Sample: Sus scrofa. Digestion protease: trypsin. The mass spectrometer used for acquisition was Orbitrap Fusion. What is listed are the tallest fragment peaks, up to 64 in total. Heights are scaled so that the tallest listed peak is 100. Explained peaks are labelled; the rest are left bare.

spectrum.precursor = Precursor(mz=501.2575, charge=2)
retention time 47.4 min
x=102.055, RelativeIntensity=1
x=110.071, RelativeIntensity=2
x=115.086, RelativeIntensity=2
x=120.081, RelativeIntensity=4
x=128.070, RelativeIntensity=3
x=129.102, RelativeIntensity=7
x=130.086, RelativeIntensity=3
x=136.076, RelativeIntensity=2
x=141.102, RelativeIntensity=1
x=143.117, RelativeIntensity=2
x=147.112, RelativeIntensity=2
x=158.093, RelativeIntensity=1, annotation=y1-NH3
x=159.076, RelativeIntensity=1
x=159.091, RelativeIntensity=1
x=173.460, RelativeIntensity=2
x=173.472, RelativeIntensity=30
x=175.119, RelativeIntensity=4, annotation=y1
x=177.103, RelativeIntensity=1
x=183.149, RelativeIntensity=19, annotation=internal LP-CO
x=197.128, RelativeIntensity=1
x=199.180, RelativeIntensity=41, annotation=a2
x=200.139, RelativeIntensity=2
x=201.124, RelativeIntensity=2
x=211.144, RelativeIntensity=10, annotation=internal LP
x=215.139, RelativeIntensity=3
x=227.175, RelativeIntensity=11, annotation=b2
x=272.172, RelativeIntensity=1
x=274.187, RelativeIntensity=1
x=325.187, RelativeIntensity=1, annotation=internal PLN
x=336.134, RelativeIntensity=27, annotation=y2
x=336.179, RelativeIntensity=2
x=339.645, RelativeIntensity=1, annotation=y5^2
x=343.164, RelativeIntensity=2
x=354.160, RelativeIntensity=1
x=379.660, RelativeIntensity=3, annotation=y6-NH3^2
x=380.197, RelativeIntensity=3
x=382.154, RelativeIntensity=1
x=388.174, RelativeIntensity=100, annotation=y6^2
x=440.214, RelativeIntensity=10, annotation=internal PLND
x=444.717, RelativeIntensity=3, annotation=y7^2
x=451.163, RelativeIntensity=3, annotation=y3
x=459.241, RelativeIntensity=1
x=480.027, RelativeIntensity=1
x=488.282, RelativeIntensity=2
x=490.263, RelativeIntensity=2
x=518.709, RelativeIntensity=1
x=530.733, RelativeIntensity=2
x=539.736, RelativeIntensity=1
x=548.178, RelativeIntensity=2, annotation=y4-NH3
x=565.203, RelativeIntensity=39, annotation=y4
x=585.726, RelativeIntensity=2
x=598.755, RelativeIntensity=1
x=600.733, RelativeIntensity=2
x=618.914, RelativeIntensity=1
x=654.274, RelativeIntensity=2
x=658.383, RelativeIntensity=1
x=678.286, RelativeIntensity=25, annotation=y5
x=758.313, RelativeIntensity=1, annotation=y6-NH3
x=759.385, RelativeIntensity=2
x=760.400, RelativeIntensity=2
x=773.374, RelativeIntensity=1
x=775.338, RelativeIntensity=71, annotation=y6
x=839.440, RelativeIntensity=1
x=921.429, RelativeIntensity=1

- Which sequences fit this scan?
  #1 LLPLNDC[+58.0055]R: almost certain, 99%

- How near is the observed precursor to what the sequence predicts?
  Referenced to the computed m/z of 501.2579, the error is -0.7 ppm.